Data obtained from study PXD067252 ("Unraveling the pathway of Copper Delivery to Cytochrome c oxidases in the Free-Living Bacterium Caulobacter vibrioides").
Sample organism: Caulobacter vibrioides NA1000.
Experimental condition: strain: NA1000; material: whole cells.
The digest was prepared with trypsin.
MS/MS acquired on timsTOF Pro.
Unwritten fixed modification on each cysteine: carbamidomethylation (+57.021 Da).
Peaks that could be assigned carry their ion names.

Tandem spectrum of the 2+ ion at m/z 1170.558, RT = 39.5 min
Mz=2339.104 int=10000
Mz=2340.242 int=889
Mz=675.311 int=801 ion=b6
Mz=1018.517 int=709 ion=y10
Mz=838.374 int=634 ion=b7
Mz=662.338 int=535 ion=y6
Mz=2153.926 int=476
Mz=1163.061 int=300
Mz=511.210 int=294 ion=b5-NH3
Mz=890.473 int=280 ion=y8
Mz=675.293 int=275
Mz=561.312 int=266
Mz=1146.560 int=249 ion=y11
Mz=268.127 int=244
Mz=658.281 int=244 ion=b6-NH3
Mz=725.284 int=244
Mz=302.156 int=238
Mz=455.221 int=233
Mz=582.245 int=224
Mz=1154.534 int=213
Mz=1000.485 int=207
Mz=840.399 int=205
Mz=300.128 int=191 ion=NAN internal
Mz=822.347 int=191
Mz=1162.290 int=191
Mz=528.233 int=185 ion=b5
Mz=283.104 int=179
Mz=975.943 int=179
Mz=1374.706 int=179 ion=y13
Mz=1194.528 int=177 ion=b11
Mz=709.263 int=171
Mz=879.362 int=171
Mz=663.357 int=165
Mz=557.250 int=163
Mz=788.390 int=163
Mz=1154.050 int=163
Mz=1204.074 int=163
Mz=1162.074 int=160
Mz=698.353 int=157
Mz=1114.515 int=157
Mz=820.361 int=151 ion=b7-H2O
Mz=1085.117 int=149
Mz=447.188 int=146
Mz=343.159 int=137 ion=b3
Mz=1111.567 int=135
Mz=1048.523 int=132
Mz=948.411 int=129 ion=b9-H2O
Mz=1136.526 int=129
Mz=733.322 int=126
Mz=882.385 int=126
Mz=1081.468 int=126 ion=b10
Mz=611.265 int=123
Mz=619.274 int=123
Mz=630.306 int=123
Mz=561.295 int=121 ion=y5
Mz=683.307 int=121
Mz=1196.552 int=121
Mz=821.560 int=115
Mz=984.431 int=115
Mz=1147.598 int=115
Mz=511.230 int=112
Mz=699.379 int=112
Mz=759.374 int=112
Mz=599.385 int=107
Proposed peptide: LDNANFYGADLQGADLTDASLR 99%
Chemical formula: C100H154N28O37; Bonds covered: 11 of 21; Protein match: Pentapeptide repeat protein (CCNA_02343, A0A0H3C8U2); Residues: 76-97; Order taken from the database: L1-N3, A4-N5, G8-A9, G13-A14, D15-L16, D18-R22